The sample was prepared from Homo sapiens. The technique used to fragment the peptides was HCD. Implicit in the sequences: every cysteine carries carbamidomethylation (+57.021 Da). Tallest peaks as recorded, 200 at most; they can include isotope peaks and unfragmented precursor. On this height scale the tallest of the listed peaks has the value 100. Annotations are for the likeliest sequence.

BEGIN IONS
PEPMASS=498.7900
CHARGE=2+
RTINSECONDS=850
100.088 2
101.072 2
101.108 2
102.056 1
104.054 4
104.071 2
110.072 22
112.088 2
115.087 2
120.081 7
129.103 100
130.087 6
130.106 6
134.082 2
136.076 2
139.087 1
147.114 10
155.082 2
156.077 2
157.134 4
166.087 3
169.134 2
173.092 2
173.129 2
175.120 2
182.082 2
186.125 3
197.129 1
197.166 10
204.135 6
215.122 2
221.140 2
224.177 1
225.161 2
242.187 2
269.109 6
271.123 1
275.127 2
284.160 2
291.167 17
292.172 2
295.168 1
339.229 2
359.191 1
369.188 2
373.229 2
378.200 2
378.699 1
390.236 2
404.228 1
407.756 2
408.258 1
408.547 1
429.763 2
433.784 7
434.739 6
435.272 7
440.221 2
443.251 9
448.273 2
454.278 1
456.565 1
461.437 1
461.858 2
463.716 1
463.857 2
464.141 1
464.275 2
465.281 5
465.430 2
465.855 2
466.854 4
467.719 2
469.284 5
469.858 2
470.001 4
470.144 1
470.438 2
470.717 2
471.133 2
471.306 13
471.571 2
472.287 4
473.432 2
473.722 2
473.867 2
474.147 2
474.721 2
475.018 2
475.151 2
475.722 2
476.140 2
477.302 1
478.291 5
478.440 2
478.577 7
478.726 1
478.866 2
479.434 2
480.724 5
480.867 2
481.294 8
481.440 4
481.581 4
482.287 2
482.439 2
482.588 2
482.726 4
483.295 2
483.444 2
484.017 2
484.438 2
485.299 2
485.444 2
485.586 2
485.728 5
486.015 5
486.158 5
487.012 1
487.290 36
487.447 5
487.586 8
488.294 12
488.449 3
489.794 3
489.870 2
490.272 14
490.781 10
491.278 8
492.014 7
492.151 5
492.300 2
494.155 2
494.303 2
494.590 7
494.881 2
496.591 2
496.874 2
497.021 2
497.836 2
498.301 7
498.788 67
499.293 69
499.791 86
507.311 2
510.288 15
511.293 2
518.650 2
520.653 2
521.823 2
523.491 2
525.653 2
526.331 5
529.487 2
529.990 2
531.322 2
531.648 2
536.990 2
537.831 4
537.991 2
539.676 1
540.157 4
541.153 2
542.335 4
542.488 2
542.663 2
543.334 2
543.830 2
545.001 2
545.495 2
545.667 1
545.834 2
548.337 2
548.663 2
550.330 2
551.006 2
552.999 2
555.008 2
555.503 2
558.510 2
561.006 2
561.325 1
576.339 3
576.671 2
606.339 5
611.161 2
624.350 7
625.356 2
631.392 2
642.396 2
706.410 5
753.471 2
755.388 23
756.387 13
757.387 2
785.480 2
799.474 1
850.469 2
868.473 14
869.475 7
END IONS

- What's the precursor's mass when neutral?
  995.565 Da, the result of (m/z minus 1.00728) times 2.

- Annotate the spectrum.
  101.108 -> a1, 104.054 -> imm(M), 110.072 -> imm(H), 129.103 -> y1-H2O, 130.087 -> y1-NH3, 130.106 -> y1-H2O isotope, 147.114 -> y1, 186.125 -> y2-H2O, 204.135 -> y2, 224.177 -> b2-H2O, 225.161 -> b2-NH3, 242.187 -> b2, 284.160 -> internal PVS, 291.167 -> y3, 292.172 -> y3 isotope, 295.168 -> b5-H2O++, 373.229 -> b3, 378.200 -> y7++, 378.699 -> y7++ isotope, 390.236 -> y4, 434.739 -> y8++, 469.284 -> y5-H2O, 487.290 -> y5, 488.294 -> y5 isotope, 490.272 -> parent-NH3++, 498.788 -> parent++, 499.293 -> parent++ isotope, 499.791 -> parent++ 2nd isotope, 510.288 -> b4, 511.293 -> b4 isotope, 606.339 -> y6-H2O, 624.350 -> y6, 625.356 -> y6 isotope, 706.410 -> b6, 755.388 -> y7, 756.387 -> y7 isotope, 757.387 -> y7 2nd isotope, 850.469 -> b8, 868.473 -> y8, 869.475 -> y8 isotope

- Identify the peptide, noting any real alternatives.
  KIMHPVSGK, 99%

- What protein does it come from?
  ADP-ribose pyrophosphatase, mitochondrial (NUDT9, Q9BW91), residues 186 to 194.